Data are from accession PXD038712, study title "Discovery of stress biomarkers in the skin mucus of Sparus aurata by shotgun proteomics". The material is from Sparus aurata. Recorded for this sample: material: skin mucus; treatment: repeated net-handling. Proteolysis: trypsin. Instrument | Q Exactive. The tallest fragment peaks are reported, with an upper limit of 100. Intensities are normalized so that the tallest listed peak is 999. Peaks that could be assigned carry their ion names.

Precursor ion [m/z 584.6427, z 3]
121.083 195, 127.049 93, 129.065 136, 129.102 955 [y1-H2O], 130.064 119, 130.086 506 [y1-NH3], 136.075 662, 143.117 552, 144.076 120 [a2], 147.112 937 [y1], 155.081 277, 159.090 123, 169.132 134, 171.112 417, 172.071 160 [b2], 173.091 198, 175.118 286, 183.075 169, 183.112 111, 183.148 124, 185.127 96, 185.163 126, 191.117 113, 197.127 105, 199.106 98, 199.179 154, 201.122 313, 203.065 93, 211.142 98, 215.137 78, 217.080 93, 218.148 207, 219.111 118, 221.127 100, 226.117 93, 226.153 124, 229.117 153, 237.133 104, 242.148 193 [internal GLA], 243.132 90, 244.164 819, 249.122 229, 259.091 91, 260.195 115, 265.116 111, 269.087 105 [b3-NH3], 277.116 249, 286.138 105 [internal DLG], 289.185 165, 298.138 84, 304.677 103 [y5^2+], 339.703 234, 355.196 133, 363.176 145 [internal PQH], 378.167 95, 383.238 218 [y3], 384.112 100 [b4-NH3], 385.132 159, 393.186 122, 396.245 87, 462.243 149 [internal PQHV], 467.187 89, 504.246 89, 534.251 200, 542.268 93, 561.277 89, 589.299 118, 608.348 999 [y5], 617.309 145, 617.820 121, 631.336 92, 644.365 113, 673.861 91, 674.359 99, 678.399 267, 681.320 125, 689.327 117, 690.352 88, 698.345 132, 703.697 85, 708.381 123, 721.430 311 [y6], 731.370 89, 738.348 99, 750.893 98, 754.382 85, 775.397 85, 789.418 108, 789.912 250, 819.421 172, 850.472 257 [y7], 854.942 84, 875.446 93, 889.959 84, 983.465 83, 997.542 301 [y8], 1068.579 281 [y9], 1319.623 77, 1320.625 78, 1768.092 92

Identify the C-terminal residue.
Lysine (K)

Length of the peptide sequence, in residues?
It has 16 residues.

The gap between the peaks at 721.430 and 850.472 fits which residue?
A difference of 129.042 is observed; it matches glutamate (E), residue mass 129.043.

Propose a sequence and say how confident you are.
NGNDLGLAFELPQHVK (0.99)

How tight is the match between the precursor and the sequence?
Calculation gives m/z 584.6407, hence an error of +3.4 ppm.

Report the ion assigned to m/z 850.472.
Ion: y7. m/z: 850.472. Corresponds to the last 7 residues (ELPQHVK), charge 1+.

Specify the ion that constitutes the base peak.
The ion observed at m/z 608.348 is y5. It represents the last 5 residues (PQHVK), charge 1+.

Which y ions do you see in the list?
y1, y3, y5, y6, y7, y8 and y9.